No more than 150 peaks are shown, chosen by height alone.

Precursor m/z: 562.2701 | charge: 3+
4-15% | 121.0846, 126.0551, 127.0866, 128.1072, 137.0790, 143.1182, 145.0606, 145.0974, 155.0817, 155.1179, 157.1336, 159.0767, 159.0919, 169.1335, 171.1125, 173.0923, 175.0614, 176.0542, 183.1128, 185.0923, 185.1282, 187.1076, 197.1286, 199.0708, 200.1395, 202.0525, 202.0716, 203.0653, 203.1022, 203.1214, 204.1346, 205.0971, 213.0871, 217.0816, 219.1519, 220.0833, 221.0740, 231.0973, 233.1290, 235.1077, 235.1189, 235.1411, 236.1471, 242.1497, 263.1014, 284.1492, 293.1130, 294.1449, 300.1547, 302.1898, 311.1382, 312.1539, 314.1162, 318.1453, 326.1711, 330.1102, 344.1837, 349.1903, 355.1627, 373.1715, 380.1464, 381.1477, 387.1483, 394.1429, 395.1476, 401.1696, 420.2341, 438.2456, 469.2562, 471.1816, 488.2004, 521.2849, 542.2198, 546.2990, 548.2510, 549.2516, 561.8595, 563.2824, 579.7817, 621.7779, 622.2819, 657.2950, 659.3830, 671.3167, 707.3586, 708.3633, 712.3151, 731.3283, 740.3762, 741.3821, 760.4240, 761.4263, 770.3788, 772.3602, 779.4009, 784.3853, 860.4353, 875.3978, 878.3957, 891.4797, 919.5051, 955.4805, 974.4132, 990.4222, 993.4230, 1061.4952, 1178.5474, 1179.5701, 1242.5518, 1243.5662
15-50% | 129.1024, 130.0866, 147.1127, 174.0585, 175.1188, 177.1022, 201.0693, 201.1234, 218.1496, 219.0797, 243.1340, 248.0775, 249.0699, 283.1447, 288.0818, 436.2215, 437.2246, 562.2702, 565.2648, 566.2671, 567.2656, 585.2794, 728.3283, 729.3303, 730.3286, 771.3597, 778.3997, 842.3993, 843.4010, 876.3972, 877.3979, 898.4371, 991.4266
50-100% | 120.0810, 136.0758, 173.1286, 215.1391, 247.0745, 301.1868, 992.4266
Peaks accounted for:
147.1127  y1 +K
204.1346  y2 +G
301.1868  y3 +P
438.2456  y4 +H
585.2794  y5 +M(ox)
771.3597  y6 +W
842.3993  y7 +A
955.4805  y8 +I
1242.5518  y11 +GDD
621.7779  y11^2
671.3167  y12^2 +V
243.1340  b2 +IE
344.1837  b3 +T
730.3286  b7
129.1024  y1-H2O
130.0866  y1-NH3
187.1076  y2-NH3
420.2341  y4-H2O
521.2849  y5-CH4SO
707.3586  y6-CH4SO
778.3997  y7-CH4SO
891.4797  y8-CH4SO
326.1711  b3-H2O
712.3151  b7-H2O
215.1391  a2
562.2702  p^3
288.0818  internal GDD
300.1547  internal DIA
373.1715  internal TVGD
387.1483  internal VGDD
401.1696  internal GDDI
471.1816  internal WM(ox)H
542.2198  internal AWM(ox)H
159.0919  W immonium
302.1898  y3 M+1
622.2819  y11^2 M+1
708.3633  y6-CH4SO M+1
731.3283  b7 M+1
772.3602  y6 M+1
779.4009  y7-CH4SO M+1
843.4010  y7 M+1
Sequences that fit: {"IETVGDDIAWM(ox)HPGK": "almost certain"}
Molecular formula: C74H113N19O24S; Precursor mass error: -2.5 ppm; Bond coverage: 11 of 14; From protein: Phosphoenolpyruvate carboxykinase [GTP] (pckG, Q1DCV2); Protein positions: 282-296; Measured neutral mass: 1683.788 Da; Residues the ladder does not order: I1-E2, G5-D7
Likely co-fragmented peptide: MDFYESMAK (2+), giving y2 218.1496, b2 247.0745, y3 349.1903, b3 394.1429, y4 436.2215, y5 565.2648, y6 728.3283, y7 875.3978, y8 990.4222

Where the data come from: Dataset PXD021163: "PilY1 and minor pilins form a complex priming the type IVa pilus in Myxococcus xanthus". Sample from Myxococcus xanthus DK 1622. The digest was prepared with trypsin. Source instrument: Q Exactive.